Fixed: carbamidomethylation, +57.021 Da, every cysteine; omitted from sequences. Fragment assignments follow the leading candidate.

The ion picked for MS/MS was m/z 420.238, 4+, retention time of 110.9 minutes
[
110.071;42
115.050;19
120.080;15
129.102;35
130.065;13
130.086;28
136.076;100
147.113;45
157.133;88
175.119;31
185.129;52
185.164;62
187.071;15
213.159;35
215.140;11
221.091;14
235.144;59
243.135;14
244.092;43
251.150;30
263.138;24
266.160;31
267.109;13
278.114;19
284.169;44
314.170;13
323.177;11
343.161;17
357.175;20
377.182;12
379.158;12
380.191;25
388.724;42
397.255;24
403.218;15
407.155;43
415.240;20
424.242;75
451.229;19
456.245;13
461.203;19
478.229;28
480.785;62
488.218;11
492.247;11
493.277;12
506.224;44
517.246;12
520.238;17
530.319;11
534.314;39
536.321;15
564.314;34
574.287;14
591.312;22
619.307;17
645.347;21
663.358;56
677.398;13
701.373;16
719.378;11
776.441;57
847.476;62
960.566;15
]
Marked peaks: 110.071 (Imm-H); 115.050 (GG internal); 129.102 (y1-H2O); 130.086 (y1-NH3); 136.076 (Imm-Y); 147.113 (y1); 157.133 (LA-CO internal); 185.129 (LA internal); 185.164 (IV-CO internal); 187.071 (GE internal); 213.159 (IV internal); 215.140 (EI-CO internal); 221.091 (YG internal); 235.144 (a2); 243.135 (EI internal); 244.092 (GGE internal); 251.150 (HL internal); 263.138 (b2); 266.160 (y2-H2O); 267.109 (EH internal); 278.114 (YGG internal); 284.169 (y2); 314.170 (ALE internal); 323.177 (y5-H2O 2+); 357.175 (GGEI internal); 377.182 (b4); 380.191 (LEH internal); 388.724 (y6 2+); 397.255 (y3); 407.155 (YGGE internal); 415.240 (y7-H2O 2+); 424.242 (y7 2+); 451.229 (ALEH internal); 478.229 (a5); 480.785 (y8 2+); 488.218 (b5-H2O); 493.277 (LEHL internal); 506.224 (b5); 530.319 (y9 2+); 534.314 (y4); 591.312 (a6); 619.307 (b6); 645.347 (y5-H2O); 663.358 (y5); 776.441 (y6); 847.476 (y7); 960.566 (y8)
Rank 1: VYGGEIVLALEHLHK
Reliability: 0.99
Formula: C78H124N20O21; Calculated mass: 1676.9250 Da; Share of listed intensity explained: 85%; Backbone bonds with an ion: 12 of 14; Organism: Mus musculus; Neutral mass: 1676.923 Da

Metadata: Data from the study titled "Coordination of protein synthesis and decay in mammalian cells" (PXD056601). Species: Mus musculus. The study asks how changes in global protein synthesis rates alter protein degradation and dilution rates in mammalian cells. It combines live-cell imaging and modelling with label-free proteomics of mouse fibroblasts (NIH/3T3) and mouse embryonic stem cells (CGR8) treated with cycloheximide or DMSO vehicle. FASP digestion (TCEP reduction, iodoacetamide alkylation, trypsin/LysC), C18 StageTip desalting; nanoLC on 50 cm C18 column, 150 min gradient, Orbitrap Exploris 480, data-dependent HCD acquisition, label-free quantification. Digestion protease: trypsin. Measured on Orbitrap Exploris 480 (HCD).